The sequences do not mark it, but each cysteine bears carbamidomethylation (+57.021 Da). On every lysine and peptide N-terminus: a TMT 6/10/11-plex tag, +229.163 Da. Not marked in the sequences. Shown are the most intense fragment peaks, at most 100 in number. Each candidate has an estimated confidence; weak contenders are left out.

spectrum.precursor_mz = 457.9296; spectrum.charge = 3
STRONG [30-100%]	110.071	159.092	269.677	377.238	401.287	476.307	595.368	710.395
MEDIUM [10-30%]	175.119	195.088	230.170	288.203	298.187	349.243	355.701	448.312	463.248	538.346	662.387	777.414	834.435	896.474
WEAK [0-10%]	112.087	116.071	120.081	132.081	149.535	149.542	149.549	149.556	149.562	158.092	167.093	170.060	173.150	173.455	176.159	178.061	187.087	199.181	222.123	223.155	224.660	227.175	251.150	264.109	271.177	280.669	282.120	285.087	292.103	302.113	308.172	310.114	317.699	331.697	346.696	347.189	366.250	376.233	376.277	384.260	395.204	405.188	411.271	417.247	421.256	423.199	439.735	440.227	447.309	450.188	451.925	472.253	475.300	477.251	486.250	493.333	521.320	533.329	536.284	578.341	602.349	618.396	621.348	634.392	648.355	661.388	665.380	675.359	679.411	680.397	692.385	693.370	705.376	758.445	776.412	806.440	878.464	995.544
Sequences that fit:
* FVWN(deam)GHLLR | high, 99%
Modified residues: deamidation on N4; Elemental formula: C63[13C]4H99N16[15N]O14; Calculated mass: 1370.7662 Da; Error: +0.6 ppm; Share of listed intensity explained: 85%; Backbone bonds with an ion: 8 of 8; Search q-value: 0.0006; Taxon: Homo sapiens; Residues whose order the peaks leave open: none
Peak labels: 175.119 y1 | 288.203 y2 | 401.287 y3 | 538.346 y4 | 269.677 y4++ | 595.368 y5 | 298.187 y5++ | 710.395 y6 | 355.701 y6++ | 896.474 y7 | 995.544 y8 | 377.238 b1 | 476.307 b2 | 662.387 b3 | 777.414 b4 | 834.435 b5 | 486.250 b6++ | 158.092 y1-NH3 | 271.177 y2-NH3 | 384.260 y3-NH3 | 521.320 y4-NH3 | 578.341 y5-NH3 | 693.370 y6-NH3 | 347.189 y6-NH3++ | 440.227 y7-NH3++ | 349.243 a1 | 448.312 a2 | 634.392 a3 | 806.440 a5 | 451.925 precursor-H2O+++ | 167.093 GH-CO internal | 195.088 GH internal | 199.181 LL-CO internal | 223.155 HL-CO internal | 227.175 LL internal | 251.150 HL internal | 302.113 WN(deam) internal | 308.172 GHL internal | 310.114 N(deam)GH internal | 421.256 GHLL internal | 423.199 N(deam)GHL internal | 110.071 imm(H) | 112.087 imm(R-NH3) | 120.081 imm(F) | 159.092 imm(W) | 230.170 cleaved tag

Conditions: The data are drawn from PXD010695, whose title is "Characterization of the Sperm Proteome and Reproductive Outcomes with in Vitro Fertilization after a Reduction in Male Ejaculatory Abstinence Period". Organism(s): Homo sapiens. Enzyme used for proteolysis: trypsin. Mass spectrometer: Orbitrap Fusion. Fragmentation method: HCD.